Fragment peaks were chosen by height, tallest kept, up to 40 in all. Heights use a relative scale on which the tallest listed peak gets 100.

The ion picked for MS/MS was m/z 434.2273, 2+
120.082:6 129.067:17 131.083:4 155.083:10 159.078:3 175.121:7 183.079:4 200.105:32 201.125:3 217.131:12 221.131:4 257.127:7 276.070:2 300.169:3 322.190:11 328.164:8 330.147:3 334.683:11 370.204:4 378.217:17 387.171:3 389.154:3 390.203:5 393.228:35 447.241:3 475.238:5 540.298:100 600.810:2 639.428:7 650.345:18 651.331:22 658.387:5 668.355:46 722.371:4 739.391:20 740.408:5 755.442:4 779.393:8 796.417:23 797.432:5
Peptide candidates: {"AGAQFAFR": 0.99}
Modified residues: none | Error: +0.2 ppm | Cleavages seen: 7 of 7 | Cleavage: one end was not made by the enzyme
Ions assigned: 120.082 immonium F; 129.067 b2; 175.121 y1; 200.105 b3; 257.127 internal GAQ; 300.169 a4; 322.190 y2; 328.164 b4; 334.683 y5²⁺; 370.204 y6²⁺; 390.203 y7-NH3²⁺; 393.228 y3; 447.241 a5; 475.238 b5; 540.298 y4; 651.331 y5-NH3; 668.355 y5; 722.371 y6-NH3; 739.391 y6; 779.393 y7-NH3; 796.417 y7

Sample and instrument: In terms of species, the sample is from Diplonema papillatum. Conditions of this sample: strain: ATCC 50162; material: cells; medium: ocean salt medium with 1% horse serum and 0.04% yeast extract; time: late exponential phase. Enzyme used for proteolysis: trypsin. Instrument used: LTQ Orbitrap Elite. Fragment m/z values are singly charged equivalents where a charge could be assigned, and as recorded otherwise.